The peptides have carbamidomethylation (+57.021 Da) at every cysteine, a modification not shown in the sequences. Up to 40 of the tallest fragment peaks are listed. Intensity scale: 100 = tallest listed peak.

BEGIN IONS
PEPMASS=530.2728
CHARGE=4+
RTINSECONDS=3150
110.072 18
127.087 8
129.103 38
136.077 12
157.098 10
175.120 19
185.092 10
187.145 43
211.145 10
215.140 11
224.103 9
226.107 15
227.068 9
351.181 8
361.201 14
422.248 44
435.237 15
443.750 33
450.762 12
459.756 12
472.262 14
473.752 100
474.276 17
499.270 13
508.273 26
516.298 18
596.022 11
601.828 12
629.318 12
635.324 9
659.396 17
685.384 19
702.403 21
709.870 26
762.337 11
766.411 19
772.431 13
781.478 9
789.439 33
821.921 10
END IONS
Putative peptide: TLEDQLSELKAKSEENQR
Confidence: 0.90
PTMs: none
Formula: C87H148N26O35
Calculated mass: 2117.0600 Da
Explained intensity: 21%
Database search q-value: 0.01
Protein: Myosin-3 (LOC110075072, A0ABM5FM89)
Measured neutral mass: 2117.062 Da
Order taken from the database: T1-L2, E3-Q5, S7-E8, L9-K12, S13-Q17
Assigned peaks: 175.120: y1 | 187.145: a2 | 215.140: b2 | 601.828: y10²⁺ | 635.324: y16³⁺ | 709.870: y12²⁺ | 762.337: y6 | 766.411: y13²⁺ | 821.921: y14-NH3²⁺

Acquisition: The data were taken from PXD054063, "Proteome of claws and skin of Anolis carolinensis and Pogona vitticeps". Species in the dataset: Anolis carolinensis and Pogona vitticeps. Conditions of this sample: material: back skin. Protein cleavage by trypsin. Setup: Orbitrap Exploris 480, HCD.